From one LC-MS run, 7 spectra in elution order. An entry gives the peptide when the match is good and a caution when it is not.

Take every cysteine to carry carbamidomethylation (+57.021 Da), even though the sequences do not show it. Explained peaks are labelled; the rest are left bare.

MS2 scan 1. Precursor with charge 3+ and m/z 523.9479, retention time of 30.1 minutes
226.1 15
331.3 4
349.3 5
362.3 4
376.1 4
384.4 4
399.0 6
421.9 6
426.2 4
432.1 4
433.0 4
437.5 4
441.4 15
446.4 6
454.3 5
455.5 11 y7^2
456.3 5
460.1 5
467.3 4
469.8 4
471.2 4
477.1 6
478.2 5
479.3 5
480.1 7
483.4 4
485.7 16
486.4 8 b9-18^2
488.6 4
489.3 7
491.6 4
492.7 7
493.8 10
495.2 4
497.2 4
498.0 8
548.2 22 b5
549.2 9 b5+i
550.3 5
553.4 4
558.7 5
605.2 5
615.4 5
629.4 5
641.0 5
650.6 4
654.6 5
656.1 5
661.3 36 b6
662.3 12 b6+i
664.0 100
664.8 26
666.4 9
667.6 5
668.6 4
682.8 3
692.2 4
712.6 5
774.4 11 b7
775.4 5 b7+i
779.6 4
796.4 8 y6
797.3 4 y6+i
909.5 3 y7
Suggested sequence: GDVIYILSKEYNR (confidence 90%)
Neutral mass: 1568.822 Da

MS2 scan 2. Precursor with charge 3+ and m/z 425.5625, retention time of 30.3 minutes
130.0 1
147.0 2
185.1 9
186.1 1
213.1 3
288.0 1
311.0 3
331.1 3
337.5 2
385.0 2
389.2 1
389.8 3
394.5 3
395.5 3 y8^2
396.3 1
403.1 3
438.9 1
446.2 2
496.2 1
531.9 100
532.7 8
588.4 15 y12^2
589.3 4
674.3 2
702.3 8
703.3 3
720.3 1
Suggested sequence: VVEGTAAQSSGLR (confidence 65%); PYAGGAAQLALDK (confidence 10%)
The fragments do not clearly separate these candidates.
Neutral mass: 1273.666 Da

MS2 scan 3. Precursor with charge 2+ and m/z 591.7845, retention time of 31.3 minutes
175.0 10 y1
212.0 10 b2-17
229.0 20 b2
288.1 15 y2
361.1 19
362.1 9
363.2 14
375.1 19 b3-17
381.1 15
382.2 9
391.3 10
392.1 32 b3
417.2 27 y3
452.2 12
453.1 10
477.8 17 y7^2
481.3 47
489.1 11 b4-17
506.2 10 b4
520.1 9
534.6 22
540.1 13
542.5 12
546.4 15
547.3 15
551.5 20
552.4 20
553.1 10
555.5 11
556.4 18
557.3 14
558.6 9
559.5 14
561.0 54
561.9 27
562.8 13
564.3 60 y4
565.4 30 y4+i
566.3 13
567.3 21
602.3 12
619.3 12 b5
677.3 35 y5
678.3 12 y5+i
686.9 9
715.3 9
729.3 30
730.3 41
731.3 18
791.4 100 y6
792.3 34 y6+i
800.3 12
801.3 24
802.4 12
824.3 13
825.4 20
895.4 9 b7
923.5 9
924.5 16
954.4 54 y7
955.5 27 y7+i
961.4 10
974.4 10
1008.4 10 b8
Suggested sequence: NNYNIM(+15.99)EIR (confidence 99%)
Neutral mass: 1181.554 Da

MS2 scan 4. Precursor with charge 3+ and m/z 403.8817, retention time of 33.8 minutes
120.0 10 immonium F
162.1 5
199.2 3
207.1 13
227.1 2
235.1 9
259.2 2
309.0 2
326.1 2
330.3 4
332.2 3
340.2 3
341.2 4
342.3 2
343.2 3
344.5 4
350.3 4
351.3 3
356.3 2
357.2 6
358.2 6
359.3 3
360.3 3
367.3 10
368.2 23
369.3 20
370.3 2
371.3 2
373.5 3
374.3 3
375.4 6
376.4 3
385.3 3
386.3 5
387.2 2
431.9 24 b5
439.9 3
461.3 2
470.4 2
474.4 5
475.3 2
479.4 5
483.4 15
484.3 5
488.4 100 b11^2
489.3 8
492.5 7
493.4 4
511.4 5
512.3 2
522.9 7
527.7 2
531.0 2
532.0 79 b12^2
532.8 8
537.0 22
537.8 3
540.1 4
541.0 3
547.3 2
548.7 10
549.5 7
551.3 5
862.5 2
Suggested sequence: AGGVFTPGAAFSK (confidence 50%)
Neutral mass: 1208.623 Da

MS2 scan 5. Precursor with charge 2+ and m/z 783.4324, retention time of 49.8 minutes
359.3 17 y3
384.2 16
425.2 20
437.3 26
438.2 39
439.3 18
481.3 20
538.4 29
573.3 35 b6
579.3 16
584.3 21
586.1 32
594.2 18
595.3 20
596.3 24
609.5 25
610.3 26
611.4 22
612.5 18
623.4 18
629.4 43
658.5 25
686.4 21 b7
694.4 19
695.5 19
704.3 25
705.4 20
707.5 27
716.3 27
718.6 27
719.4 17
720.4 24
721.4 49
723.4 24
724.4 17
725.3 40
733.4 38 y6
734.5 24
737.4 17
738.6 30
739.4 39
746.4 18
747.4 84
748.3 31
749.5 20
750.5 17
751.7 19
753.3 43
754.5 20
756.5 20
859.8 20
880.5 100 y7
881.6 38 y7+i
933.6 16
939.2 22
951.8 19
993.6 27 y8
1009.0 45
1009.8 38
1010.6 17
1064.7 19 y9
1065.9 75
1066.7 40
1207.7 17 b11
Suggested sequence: IIGAM(+15.99)AIFFQVSPR (confidence 90%)
Neutral mass: 1564.850 Da

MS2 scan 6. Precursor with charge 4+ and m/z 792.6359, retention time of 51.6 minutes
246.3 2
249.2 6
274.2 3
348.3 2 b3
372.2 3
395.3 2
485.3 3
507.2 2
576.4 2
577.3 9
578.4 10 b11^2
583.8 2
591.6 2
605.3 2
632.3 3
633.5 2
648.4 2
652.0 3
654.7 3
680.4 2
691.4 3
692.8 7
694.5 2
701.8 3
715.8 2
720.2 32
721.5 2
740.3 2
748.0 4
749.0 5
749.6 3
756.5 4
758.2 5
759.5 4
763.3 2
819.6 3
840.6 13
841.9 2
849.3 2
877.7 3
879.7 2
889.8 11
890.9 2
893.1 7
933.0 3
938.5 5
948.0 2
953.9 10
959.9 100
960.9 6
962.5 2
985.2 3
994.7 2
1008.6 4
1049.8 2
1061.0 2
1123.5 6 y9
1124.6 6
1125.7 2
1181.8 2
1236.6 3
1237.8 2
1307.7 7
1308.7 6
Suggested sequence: VM(+15.99)TRSYGATATSPGERFTDSQFLVLM(+15.99)NR (confidence 90%)
Neutral mass: 3166.514 Da

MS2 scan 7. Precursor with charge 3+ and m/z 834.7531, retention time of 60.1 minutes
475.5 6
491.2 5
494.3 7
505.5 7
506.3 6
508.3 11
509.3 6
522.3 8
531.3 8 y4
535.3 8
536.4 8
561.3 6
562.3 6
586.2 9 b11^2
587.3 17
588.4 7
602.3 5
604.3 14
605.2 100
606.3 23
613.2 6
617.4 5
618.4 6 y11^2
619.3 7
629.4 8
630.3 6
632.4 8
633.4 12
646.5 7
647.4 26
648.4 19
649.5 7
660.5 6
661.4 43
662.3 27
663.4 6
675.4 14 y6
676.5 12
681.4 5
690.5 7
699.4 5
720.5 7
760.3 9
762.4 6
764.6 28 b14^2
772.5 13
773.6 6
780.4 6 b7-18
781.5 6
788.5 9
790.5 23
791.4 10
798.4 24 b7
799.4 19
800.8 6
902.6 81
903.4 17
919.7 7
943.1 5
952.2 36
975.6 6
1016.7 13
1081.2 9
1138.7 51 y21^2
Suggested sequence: LLKDDGRGVSEPLM(+15.99)ENGSGAWVR (confidence 80%); ILDEEVFEGDIQQLLFVSDHR (confidence 10%)
The fragments do not clearly separate these candidates.
Neutral mass: 2501.237 Da

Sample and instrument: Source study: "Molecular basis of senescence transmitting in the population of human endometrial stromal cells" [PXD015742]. The sample was obtained from Homo sapiens. The sample: strain: endometrial stromal cells from menstrual blood; material: conditioned medium (secretome); treatment: untreated (young control); medium: serum-free DMEM/F12, 16 h conditioning. Proteins were digested with trypsin. Instrument used: LTQ Orbitrap Velos. Expect fragment mass errors of up to 0.5 m/z.